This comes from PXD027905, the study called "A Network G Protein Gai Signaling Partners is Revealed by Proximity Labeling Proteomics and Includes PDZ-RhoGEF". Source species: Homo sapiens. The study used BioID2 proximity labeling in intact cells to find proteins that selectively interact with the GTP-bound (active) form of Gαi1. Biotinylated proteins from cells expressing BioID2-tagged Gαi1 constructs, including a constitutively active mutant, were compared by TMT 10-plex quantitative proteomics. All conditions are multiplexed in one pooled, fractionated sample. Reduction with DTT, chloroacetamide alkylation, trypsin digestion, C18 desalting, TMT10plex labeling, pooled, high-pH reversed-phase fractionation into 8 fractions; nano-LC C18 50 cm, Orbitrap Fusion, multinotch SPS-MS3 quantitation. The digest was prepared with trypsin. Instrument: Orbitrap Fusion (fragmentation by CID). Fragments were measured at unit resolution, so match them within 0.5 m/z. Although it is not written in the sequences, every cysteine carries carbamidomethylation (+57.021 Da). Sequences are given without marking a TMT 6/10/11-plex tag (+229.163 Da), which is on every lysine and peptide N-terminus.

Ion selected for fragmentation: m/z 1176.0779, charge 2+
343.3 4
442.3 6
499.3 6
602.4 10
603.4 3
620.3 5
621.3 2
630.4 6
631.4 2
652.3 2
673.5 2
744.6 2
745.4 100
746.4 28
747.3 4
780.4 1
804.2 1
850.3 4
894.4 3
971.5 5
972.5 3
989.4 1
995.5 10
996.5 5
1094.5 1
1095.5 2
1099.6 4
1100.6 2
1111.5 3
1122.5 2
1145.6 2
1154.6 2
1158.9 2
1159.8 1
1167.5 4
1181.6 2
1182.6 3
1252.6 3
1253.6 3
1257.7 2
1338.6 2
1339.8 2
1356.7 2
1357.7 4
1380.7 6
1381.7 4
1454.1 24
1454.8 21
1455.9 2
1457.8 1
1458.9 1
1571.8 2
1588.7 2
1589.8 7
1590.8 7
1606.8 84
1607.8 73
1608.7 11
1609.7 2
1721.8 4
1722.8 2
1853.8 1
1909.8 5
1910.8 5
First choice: LVGMDPEQASVTNQNEYAR [high]
Modifications: only the fixed ones; Precursor mass error: -0.6 ppm; Backbone bonds with an ion: 13 of 18; Residues the ladder does not order: P6-E7, N15-R19
Fragment annotation: 343.3 is b1, 442.3 is b2, 499.3 is b3, 602.4 is a4, 630.4 is b4, 631.4 is b4 13C, 652.3 is y5, 745.4 is b5, 746.4 is b5 13C, 780.4 is y6, 894.4 is y7, 971.5 is b7, 972.5 is b7 13C, 995.5 is y8, 996.5 is y8 13C, 1099.6 is b8, 1100.6 is b8 13C, 1181.6 is y10, 1252.6 is y11, 1257.7 is b10, 1338.6 is b11-H2O, 1339.8 is b11-NH3, 1356.7 is b11, 1380.7 is y12, 1381.7 is y12 13C, 1457.8 is b12, 1458.9 is b12 13C, 1571.8 is b13, 1588.7 is y14-H2O, 1589.8 is y14-NH3, 1590.8 is y14-NH3 13C, 1606.8 is y14, 1607.8 is y14 13C, 1721.8 is y15, 1722.8 is y15 13C, 1909.8 is y17, 1910.8 is y17 13C